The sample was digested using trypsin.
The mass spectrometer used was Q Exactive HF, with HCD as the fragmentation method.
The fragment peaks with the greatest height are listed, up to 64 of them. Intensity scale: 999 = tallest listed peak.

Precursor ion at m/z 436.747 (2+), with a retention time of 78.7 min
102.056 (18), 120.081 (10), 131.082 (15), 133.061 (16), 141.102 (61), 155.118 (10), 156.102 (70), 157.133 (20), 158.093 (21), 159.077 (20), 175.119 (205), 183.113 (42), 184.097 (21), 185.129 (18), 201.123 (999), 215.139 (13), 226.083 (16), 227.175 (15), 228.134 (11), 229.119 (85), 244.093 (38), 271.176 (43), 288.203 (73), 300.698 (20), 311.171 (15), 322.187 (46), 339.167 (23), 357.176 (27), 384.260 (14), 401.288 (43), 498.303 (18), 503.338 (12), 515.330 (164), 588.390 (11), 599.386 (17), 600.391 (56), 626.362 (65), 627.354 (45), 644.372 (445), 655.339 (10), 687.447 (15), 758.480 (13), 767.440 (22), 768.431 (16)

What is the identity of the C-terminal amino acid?
Arginine, written R.

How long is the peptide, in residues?
Length: 7 residues.

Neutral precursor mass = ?
The value is 871.479 Da, the product of (m/z − 1.00728) and 2.

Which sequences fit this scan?
DIENLLR
Assignment confidence: firm, 99%

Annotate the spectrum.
{"201.123": "a2", "644.372": "y5", "175.119": "y1", "515.330": "y4", "229.119": "b2", "288.203": "y2", "626.362": "y5-H2O", "271.176": "y2-NH3", "401.288": "y3", "244.093": "int EN", "357.176": "int IEN", "339.167": "int IEN-H2O", "158.093": "y1-NH3", "498.303": "y4-NH3", "102.056": "E immonium", "226.083": "int EN-H2O", "227.175": "int LL", "384.260": "y3-NH3", "228.134": "int NL"}